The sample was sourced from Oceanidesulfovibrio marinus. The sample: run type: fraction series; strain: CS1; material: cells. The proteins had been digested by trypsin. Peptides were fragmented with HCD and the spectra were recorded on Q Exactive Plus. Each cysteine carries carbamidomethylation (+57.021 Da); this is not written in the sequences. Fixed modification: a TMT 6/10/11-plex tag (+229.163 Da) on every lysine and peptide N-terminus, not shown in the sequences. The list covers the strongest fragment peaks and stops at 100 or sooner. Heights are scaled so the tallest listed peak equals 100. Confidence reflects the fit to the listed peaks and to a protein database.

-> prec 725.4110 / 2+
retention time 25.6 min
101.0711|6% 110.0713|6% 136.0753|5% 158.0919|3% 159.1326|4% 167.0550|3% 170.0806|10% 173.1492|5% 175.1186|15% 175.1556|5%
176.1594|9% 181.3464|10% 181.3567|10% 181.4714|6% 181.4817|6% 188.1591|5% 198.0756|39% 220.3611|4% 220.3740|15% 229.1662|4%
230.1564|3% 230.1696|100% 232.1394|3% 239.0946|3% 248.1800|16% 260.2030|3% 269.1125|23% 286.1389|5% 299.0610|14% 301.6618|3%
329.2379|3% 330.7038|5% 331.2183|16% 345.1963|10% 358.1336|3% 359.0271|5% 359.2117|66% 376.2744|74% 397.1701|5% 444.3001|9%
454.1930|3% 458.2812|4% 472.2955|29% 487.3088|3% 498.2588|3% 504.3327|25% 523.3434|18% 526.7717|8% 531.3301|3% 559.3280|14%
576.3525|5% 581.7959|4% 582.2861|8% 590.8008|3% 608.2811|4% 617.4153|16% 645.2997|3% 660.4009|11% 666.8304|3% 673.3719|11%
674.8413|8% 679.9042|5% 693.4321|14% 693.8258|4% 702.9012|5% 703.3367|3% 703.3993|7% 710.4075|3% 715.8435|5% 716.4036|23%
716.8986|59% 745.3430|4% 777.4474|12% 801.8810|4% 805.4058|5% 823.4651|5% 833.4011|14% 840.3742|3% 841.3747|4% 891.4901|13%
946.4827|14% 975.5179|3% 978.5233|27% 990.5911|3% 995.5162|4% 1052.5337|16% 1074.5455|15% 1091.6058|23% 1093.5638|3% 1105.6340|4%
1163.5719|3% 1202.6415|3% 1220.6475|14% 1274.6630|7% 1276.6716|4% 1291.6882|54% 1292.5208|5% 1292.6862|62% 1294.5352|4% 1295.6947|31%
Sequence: ELSNCLQK
Posterior probability: 0.99
Modifications: only the fixed ones
Elemental formula: C56[13C]8H110N14[15N]2O19S
Theoretical neutral mass: 1448.8063 Da
Precursor mass error: +0.8 ppm
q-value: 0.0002
Order taken from the database: none
Fragment assignments: Q immonium 101.0711; tag ion 230.1696; a1 331.2183; b1 359.2117; y1 376.2744; a2 444.3001; b2 472.2955; y2-NH3 487.3088; y2 504.3327; a3 531.3301; b3 559.3280; y3 617.4153; b4 673.3719; p-H2O++ 716.4036; p-NH3++ 716.8986; y4 777.4474; a5 805.4058; b5 833.4011; y5 891.4901; b6 946.4827; y6 978.5233; b7 1074.5455; y7 1091.6058